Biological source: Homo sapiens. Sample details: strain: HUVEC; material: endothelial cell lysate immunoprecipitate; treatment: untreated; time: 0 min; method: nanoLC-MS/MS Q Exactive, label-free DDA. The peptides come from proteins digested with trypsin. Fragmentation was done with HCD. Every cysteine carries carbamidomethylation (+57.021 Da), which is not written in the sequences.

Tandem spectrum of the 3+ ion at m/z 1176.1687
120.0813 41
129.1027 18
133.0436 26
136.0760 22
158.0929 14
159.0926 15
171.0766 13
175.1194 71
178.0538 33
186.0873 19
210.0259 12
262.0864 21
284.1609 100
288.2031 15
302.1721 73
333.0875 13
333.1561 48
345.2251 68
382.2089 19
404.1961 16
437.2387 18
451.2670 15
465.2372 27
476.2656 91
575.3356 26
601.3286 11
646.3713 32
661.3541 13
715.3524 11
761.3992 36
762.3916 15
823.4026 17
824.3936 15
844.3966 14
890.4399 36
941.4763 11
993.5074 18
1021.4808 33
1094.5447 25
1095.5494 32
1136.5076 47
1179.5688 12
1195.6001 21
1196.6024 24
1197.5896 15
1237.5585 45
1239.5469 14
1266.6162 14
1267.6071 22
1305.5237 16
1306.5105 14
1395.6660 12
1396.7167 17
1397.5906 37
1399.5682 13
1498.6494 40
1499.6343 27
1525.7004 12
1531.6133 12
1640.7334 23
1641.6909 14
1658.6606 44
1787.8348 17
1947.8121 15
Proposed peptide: STIYPVGQFWEEGCDVCTCTDMEDAVMGLR
Conf.: 99%
Precursor error: +5.3 ppm
Bond coverage: 18 of 29
Protein: von Willebrand factor (VWF, P04275)
Protein's organism: Homo sapiens
Explained peaks: b3-H2O+ (284.1609) | y4+ (476.2656) | b3+ (302.1721) | y1+ (175.1194) | y3+ (345.2251) | internal-GQF (333.1561) | y10+ (1136.5076) | y11+ (1237.5585) | y14+ (1658.6606) | immonium F (120.0813) | y13+ (1498.6494) | y12+ (1397.5906) | y8+ (890.4399) | y7+ (761.3992) | y9+ (1021.4808) | y6+ (646.3713) | b4+ (465.2372) | y5+ (575.3356) | immonium C(cam) (133.0436) | immonium Y (136.0760) | internal-CT (262.0864) | internal-GQ (186.0873) | internal-PVGQ (382.2089) | b9+ (993.5074) | a4+ (437.2387) | y2+ (288.2031) | immonium W (159.0926) | y1-NH3+ (158.0929) | b2-H2O+ (171.0766) | internal-GCD (333.0875) | b6+ (661.3541) | y26++ (1531.6133) | internal-PVGQFW (715.3524)